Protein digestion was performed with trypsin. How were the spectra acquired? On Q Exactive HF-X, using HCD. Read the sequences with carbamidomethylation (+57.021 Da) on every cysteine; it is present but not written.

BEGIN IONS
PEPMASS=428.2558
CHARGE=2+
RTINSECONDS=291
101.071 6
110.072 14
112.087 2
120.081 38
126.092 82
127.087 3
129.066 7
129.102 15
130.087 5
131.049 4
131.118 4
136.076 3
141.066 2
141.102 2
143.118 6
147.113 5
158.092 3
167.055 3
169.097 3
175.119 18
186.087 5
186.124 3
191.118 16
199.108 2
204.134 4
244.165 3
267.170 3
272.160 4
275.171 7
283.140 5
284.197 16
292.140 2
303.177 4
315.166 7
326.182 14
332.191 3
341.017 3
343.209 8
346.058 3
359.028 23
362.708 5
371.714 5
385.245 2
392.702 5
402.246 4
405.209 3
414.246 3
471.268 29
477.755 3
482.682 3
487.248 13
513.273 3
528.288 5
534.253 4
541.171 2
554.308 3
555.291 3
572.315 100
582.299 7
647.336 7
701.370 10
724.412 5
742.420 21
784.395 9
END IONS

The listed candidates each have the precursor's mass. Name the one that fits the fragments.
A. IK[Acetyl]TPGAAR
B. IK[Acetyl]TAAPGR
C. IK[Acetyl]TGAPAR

C, sequence IK[Acetyl]TGAPAR. In terms of matched b and y ions, the counts are 7 for A, 7 for B and 9 for C.

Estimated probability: 99%
Explained peaks:
175.12 y1
343.21 y3
414.25 y4
471.27 y5
572.32 y6
742.42 y7
371.71 y7(2+)
284.20 b2
385.25 b3
158.09 y1-NH3
326.18 y3-NH3
554.31 y6-H2O
555.29 y6-NH3
724.41 y7-H2O
362.71 y7-H2O(2+)
267.17 b2-NH3
332.19 b7-H2O(2+)
112.09 R-NH3 immonium
126.09 K(ac)-NH3 immonium
143.12 K(ac) immonium